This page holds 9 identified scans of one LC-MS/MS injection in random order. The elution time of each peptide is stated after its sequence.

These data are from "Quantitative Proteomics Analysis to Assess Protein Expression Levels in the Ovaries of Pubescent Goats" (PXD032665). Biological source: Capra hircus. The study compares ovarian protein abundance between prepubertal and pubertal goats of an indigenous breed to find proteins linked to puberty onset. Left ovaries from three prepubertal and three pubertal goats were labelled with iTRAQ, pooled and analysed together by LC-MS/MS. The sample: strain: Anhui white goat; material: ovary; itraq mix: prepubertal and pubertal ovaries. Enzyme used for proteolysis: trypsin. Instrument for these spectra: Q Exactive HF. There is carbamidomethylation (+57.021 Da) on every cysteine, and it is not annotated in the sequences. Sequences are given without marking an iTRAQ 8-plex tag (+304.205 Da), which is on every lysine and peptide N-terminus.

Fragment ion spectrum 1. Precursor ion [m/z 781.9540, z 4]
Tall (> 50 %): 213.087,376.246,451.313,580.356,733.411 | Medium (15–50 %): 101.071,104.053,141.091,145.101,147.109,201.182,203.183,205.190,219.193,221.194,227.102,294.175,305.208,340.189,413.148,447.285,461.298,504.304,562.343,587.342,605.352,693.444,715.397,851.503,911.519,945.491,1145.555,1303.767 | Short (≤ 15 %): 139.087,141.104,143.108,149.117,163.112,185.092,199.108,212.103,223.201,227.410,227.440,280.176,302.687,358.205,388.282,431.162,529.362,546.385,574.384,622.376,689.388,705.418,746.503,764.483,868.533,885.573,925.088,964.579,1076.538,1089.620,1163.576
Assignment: AAGTQPDMSILKPELLSAIEK
Match confidence: 99%
What each peak is: y1 (451.313), y2 (580.356), y3 (693.444), y4 (764.483), y5 (851.503), y6 (964.579), y9 (1303.767), y10^2 (868.533), y11^2 (925.088), b1 (376.246), b2 (447.285), b3 (504.304), b4 (605.352), b5 (733.411), b7 (945.491), b8 (1076.538), b9 (1163.576), b12^2 (911.519), y2-H2O (562.343), b4-H2O (587.342), b5-H2O (715.397), b9-H2O (1145.555), a5 (705.418), int. PD-CO (185.092), int. PE-CO (199.108), int. PD (213.087), int. PE (227.102), int. LK (546.385), int. SILK (746.503), immonium Q (101.071), immonium M (104.053), intact tag (305.208)
Recorded at 54.7 min

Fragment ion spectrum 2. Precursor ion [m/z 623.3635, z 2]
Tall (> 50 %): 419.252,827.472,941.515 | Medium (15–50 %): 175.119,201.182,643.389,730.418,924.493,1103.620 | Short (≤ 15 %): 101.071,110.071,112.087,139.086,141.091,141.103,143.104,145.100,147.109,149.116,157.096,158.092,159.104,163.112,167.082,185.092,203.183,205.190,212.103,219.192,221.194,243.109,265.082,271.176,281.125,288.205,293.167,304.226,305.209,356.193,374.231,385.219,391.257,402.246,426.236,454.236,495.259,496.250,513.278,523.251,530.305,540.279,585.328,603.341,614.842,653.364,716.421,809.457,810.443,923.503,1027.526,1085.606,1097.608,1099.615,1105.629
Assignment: NPSLQNLR
Match confidence: 99%
What each peak is: y1 (175.119), y2 (288.205), y3 (402.246), y4 (530.305), y5 (643.389), y6 (730.418), y7 (827.472), b1 (419.252), b3 (603.341), b4 (716.421), y1-NH3 (158.092), y2-NH3 (271.176), y3-NH3 (385.219), y4-NH3 (513.278), y7-H2O (809.457), y7-NH3 (810.443), b3-H2O (585.328), a1 (391.257), int. PS-CO (157.096), int. PS-H2O (167.082), int. PS (185.092), int. QN (243.109), int. LQN (356.193), int. PSLQ (426.236), int. PSLQN (540.279), int. PSLQNL (653.364), immonium Q (101.071), immonium R-NH3 (112.087)
Recorded at 30.1 min

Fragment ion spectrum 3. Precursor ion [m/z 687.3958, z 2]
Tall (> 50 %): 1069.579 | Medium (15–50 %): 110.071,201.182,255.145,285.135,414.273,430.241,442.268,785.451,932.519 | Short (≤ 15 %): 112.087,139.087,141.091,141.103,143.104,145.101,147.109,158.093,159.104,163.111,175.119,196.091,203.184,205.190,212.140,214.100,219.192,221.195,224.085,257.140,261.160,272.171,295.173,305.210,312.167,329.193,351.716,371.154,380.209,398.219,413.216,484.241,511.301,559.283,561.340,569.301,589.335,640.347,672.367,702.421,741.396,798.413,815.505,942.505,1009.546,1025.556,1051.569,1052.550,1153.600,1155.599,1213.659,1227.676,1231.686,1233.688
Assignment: HFLIETGPR
Match confidence: 99%
What each peak is: y1 (175.119), y2 (272.171), y3 (329.193), y4 (430.241), y5 (559.283), y6 (672.367), y7 (785.451), y8 (932.519), b1 (442.268), b2 (589.335), b3 (702.421), b4 (815.505), y1-NH3 (158.093), y2-NH3 (255.145), y3-NH3 (312.167), y4-NH3 (413.216), a1 (414.273), a2 (561.340), int. FL (261.160), immonium H (110.071), immonium R-NH3 (112.087), intact tag (305.210)
Recorded at 33.7 min

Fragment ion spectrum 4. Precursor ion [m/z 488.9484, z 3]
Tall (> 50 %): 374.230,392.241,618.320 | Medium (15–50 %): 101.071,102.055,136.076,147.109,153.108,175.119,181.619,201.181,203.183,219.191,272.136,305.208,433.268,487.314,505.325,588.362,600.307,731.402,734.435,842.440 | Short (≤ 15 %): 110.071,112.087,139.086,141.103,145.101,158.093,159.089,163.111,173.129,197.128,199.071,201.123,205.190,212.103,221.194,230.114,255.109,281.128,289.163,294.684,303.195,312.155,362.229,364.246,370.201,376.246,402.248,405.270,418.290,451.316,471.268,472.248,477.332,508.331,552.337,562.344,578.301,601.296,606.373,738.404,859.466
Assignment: SITQLESLNR
Match confidence: 99%
What each peak is: y1 (175.119), y2 (289.163), y3 (402.248), y5 (618.320), y6 (731.402), y7 (859.466), b1 (392.241), b2 (505.325), b3 (606.373), b4 (734.435), y1-NH3 (158.093), y2-NH3 (272.136), y4-H2O (471.268), y4-NH3 (472.248), y5-H2O (600.307), y5-NH3 (601.296), y7-NH3 (842.440), b2-H2O (487.314), b3-H2O (588.362), a1 (364.246), a2 (477.332), int. SL-CO (173.129), int. SL (201.123), int. TQ-H2O (212.103), int. TQ (230.114), immonium Q (101.071), immonium E (102.055), immonium R-NH3 (112.087)
Recorded at 40.2 min

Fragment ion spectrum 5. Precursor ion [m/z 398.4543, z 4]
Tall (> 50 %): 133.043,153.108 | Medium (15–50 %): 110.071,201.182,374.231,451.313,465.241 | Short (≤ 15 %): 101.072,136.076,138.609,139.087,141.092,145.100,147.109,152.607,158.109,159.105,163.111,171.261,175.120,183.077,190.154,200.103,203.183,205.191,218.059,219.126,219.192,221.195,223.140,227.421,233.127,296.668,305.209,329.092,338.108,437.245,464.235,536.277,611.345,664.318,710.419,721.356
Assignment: CAQGCVCK
Match confidence: 99%
What each peak is: y1 (451.313), y2 (611.345), y3 (710.419), y5^2 (464.235), b1 (465.241), b2 (536.277), b4 (721.356), a1 (437.245), immonium Q (101.072), immonium C(cam) (133.043), intact tag (305.209)
Recorded at 22.9 min

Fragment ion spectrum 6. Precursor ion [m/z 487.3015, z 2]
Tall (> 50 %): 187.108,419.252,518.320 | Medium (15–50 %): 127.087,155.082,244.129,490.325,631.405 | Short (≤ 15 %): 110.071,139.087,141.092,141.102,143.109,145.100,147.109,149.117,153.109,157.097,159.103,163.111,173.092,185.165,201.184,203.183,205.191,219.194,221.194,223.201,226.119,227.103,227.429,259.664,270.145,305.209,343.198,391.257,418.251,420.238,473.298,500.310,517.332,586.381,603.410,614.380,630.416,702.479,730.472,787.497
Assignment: NVIVGPA
Match confidence: 95%
What each peak is: y2 (187.108), y3 (244.129), y4 (343.198), b1 (419.252), b2 (518.320), b3 (631.405), b4 (730.472), b5 (787.497), y3-H2O (226.119), b2-H2O (500.310), b3-NH3 (614.380), a1 (391.257), a2 (490.325), a3 (603.410), a4 (702.479), int. GP-CO (127.087), int. GP (155.082), int. VG (157.097), intact tag (305.209)
Recorded at 36.6 min

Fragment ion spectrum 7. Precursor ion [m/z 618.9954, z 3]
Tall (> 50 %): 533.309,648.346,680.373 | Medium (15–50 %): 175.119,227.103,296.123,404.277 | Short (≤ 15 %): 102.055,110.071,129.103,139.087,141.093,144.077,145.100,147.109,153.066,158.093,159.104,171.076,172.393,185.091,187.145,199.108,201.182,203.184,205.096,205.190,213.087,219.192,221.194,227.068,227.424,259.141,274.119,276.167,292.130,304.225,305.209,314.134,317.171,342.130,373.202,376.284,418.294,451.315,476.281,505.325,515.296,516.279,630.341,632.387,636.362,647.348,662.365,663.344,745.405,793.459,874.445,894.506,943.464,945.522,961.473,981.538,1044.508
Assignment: VEDPESTLFGSITR
Match confidence: 99%
What each peak is: y1 (175.119), y2 (276.167), y4 (476.281), y5 (533.309), y6 (680.373), y7 (793.459), y8 (894.506), y9 (981.538), b1 (404.277), b3 (648.346), b4 (745.405), b5 (874.445), b6 (961.473), y1-NH3 (158.093), y2-NH3 (259.141), y5-H2O (515.296), y5-NH3 (516.279), y6-H2O (662.365), y6-NH3 (663.344), b3-H2O (630.341), b6-H2O (943.464), b7-H2O (1044.508), a1 (376.284), a2 (505.325), int. DP-CO (185.091), int. PE-CO (199.108), int. FG (205.096), int. DP (213.087), int. PE (227.103), int. FGS-H2O (274.119), int. FGS (292.130), int. PES-H2O (296.123), int. PES (314.134), int. EDP (342.130), immonium E (102.055)
Recorded at 50.8 min

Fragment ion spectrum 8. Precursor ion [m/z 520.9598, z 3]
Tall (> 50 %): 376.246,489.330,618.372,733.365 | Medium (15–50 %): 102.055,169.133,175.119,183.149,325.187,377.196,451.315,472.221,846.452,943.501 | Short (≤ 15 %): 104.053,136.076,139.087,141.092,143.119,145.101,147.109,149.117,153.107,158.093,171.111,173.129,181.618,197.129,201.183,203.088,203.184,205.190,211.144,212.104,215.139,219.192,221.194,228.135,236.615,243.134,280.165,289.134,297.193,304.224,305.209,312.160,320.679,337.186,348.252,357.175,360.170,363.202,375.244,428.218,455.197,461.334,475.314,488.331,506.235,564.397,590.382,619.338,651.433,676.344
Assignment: ALEPLGGLEAMR
Match confidence: 99%
What each peak is: y1 (175.119), y3 (377.196), y4 (506.235), y6 (676.344), y7 (733.365), y8 (846.452), y9 (943.501), b1 (376.246), b2 (489.330), b3 (618.372), y1-NH3 (158.093), y2-NH3 (289.134), y3-NH3 (360.170), a1 (348.252), a2 (461.334), a3 (590.382), int. LG-CO (143.119), int. LG (171.111), int. PL-CO (183.149), int. PL (211.144), int. LE-CO (215.139), int. LGG (228.135), int. LE (243.134), int. PLGG (325.187), int. GGLE (357.175), immonium E (102.055), immonium M (104.053)
Recorded at 50.3 min

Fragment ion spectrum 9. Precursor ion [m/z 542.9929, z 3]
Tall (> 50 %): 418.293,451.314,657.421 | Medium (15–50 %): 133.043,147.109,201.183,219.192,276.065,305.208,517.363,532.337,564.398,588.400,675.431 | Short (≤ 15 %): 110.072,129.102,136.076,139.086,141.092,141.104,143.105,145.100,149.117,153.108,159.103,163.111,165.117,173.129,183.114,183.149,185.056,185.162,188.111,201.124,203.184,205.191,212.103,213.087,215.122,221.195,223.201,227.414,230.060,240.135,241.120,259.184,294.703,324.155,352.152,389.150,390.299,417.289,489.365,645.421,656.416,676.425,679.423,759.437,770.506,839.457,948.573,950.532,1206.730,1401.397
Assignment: IVASICDLK
Match confidence: 99%
What each peak is: y1 (451.314), y2 (564.398), y3 (679.423), y4 (839.457), b1 (418.293), b2 (517.363), b3 (588.400), b4 (675.431), b4-H2O (657.421), b5-H2O (770.506), a1 (390.299), a2 (489.365), int. SI-CO (173.129), int. SI-H2O (183.114), int. SI (201.124), int. CD (276.065), immonium C(cam) (133.043), intact tag (305.208)
Recorded at 48.7 min